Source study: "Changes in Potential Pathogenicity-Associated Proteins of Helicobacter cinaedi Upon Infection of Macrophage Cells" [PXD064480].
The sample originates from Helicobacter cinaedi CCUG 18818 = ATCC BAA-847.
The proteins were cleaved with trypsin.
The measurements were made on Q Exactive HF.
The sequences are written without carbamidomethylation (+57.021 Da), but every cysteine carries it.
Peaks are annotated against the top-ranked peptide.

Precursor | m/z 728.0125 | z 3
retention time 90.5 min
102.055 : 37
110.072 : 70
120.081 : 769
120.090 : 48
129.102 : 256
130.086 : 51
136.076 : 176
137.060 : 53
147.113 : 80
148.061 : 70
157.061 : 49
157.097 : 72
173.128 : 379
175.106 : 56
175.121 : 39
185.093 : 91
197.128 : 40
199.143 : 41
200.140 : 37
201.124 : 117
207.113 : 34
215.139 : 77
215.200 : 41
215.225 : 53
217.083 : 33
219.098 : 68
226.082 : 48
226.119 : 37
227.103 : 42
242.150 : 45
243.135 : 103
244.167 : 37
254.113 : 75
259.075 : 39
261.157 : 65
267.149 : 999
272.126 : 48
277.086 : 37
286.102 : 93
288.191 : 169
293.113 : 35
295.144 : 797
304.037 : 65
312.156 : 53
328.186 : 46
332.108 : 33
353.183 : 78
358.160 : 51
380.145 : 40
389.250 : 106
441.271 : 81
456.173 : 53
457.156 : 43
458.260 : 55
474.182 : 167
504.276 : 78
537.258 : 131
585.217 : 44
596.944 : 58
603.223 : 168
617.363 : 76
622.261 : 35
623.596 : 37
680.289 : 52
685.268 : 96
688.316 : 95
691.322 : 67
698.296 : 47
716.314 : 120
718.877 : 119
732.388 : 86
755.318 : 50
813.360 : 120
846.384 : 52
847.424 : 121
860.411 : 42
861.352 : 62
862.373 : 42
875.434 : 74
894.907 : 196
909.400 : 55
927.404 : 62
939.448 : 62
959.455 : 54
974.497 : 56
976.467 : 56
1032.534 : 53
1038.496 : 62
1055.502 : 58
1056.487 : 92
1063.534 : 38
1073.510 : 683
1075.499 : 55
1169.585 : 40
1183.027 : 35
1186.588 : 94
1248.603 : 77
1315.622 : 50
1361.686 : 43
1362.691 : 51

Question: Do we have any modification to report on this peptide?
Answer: No.

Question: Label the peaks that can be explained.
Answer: 102.06: imm E | 120.08: imm F | 129.10: y1-H2O | 130.09: y1-NH3 | 147.11: y1 | 157.10: PS-CO internal | 185.09: PS internal | 197.13: VP internal | 215.14: EL-CO internal | 227.10: PE internal | 243.14: EL internal | 261.16: y2 | 267.15: a2 | 295.14: b2 | 332.11: SDE internal | 358.16: DEL internal | 389.25: y3 | 457.16: PEDD internal | 474.18: PSSSD internal | 504.28: y4 | 537.26: y9++ | 596.94: y16+++ | 603.22: PSSSDE internal | 617.36: y5 | 685.27: PEDDLD internal | 732.39: y6 | 846.38: y15++ | 847.42: y7 | 894.91: y16++ | 976.47: y8 | 1055.50: y9-H2O | 1056.49: y9-NH3 | 1073.51: y9 | 1186.59: y10 | 1315.62: y11

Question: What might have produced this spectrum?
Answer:
1. FFVPSSSDELPEDDLDKNK (very strong)